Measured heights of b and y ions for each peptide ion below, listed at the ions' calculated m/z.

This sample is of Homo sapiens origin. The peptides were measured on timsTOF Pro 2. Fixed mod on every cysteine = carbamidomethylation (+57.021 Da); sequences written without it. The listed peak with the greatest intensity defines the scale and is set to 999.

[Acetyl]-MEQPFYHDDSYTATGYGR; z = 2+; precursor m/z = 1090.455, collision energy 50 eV
303.101	381	b2
431.159	555	b3
528.212	76	b4
553.273	846	y5
624.310	708	y6
725.358	638	y7
975.453	645	y9
1090.430	999	b8
1090.480	534	y10
1205.457	340	b9
1205.507	562	y11
1342.566	222	y12
1505.629	347	y13

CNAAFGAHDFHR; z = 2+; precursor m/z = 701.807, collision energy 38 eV
346.118	422	b3
459.246	904	y3
574.273	86	y4
711.332	594	y5
782.369	612	y6
829.341	999	b8
839.391	560	y7
1057.496	792	y9
1128.533	508	y10

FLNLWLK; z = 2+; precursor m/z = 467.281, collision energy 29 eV
261.160	554	b2
446.276	331	y3
488.287	289	b4
559.360	614	y4
673.403	999	y5
674.366	373	b5
786.487	554	y6

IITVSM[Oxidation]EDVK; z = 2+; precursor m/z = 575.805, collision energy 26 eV
227.175	642	b2
246.181	999	y2
361.208	473	y3
514.324	657	b5
637.286	449	y5
724.318	603	y6
823.387	434	y7
905.428	328	b8
924.434	898	y8

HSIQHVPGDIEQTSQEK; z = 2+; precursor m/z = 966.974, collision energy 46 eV
276.155	666	y2
404.214	89	y3
466.241	999	b4
491.246	784	y4
592.294	429	y5
603.300	525	b5
702.368	584	b6
971.469	918	b9
1231.580	400	y11
1330.649	703	y12
1442.702	326	b13

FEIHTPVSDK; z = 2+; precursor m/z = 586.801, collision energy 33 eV
277.118	999	b2
349.172	395	y3
390.202	295	b3
448.240	884	y4
527.261	934	b4
545.293	776	y5
628.309	618	b5
646.341	798	y6
783.400	891	y7
824.430	661	b7
896.484	453	y8
911.462	683	b8
1025.526	560	y9
1026.489	417	b9

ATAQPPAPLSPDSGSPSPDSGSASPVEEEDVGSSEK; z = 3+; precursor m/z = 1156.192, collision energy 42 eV
363.187	564	y3
372.188	223	b4
450.219	388	y4
507.241	729	y5
606.309	564	y6
637.330	952	b7
652.796	823	y12++
696.312	594	y13++
731.831	829	y14++
803.858	999	y16++
847.374	558	y17++
847.467	470	b9
850.379	523	y8
934.499	223	b10
953.413	588	y19++
979.421	564	y9
1045.456	917	y21++
1088.972	699	y22++
1108.464	147	y10
1146.579	376	b12
1207.532	329	y11
1267.038	494	y26++
1290.632	123	b14
1304.585	347	y12
1310.554	735	y27++
1377.664	664	b15
1391.617	217	y13
1415.623	594	y29++
1549.686	523	y15